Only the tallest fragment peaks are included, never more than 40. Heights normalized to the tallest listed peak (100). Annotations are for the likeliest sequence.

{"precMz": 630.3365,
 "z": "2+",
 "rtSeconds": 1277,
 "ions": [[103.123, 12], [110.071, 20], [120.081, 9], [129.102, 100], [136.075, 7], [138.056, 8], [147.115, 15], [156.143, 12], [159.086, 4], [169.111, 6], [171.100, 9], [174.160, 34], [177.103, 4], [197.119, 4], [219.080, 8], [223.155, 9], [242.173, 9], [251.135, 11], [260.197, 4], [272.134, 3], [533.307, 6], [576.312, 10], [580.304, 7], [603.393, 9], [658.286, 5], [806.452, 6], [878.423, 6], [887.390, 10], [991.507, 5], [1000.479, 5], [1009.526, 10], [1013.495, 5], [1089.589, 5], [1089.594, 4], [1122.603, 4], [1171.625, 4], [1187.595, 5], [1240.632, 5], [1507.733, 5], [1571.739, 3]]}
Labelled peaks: y1 = 147.12; y2 = 260.20; y8 = 1009.53; y9 = 1122.60; b5 = 658.29; b7 = 887.39; b8 = 1000.48; y1-18 = 129.10; y8-18 = 991.51; a2 = 223.16; imm(H) = 110.07; imm(Y) = 136.08
Candidate: HLDYETQILK
Match probability: 99%
Modifications: none
Chemical formula: C57H90N14O18
Error: +2.1 ppm
Bonds covered: 6 of 9

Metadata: Digest: trypsin.